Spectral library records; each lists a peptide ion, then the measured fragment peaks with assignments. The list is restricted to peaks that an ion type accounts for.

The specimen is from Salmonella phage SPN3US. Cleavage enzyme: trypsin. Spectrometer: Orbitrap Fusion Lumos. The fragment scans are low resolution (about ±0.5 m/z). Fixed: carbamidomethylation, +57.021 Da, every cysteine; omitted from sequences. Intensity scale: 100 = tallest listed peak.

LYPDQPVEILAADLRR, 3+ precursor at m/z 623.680
136.1	35	imm. Y
175.2	10	y1
249.1	39	a2
277.2	7	b2
444.3	11	y3
445.2	4	y3 isotope
531.7	23	y14 3+
559.3	3	y4
626.9	76	y11 2+
690.7	60	y12 2+
701.4	3	y6
748.5	35	y13 2+
797.0	100	y14 2+
Match confidence: 0.99

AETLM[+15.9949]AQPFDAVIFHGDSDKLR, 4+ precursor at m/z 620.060
110.1	14	imm. H
120.2	33	imm. F
173.2	49	a2
175.2	14	y1
201.2	49	b2
284.2	21	b3-H2O
302.2	23	b3
397.3	17	b4-H2O
399.3	13	y3-NH3
415.3	19	b4
416.3	31	y3
464.4	57	y8 2+
537.9	48	y9 2+
544.3	23	b5-H2O
562.3	37	b5
563.4	11	b5 isotope
573.2	70	y15 3+
594.5	56	y10 2+
615.3	21	b6-H2O
633.3	14	b6
679.6	64	y12 2+
733.4	11	y6
736.9	70	y13 2+
743.3	13	b7-H2O
761.3	20	b7
762.4	9	b7 isotope
790.4	64	y7
791.4	21	y7 isotope
810.6	50	y14 2+
858.8	100	y15 2+
927.5	51	y8
928.5	24	y8 isotope
958.6	9	y17 2+
1074.5	44	y9
1075.5	22	y9 isotope
1187.6	23	y10
1188.6	13	y10 isotope
Match confidence: 0.99

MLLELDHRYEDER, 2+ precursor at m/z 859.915
110.1	4	imm. H
158.0	2	y1-NH3
175.1	26	y1
217.1	14	a2
227.2	3	b2-H2O
245.2	13	b2
286.2	4	y2-H2O
304.1	100	y2
358.3	5	b3
419.2	6	y3
487.2	3	b4
502.7	43	y7 2+
586.3	3	b9 2+
616.8	5	y9 2+
711.3	5	y5
794.4	2	y12 2+
851.0	24	parent-H2O 2+
987.4	4	y7-NH3
1004.3	3	y7
1415.5	10	b11
1416.6	4	b11 isotope
Match confidence: 0.99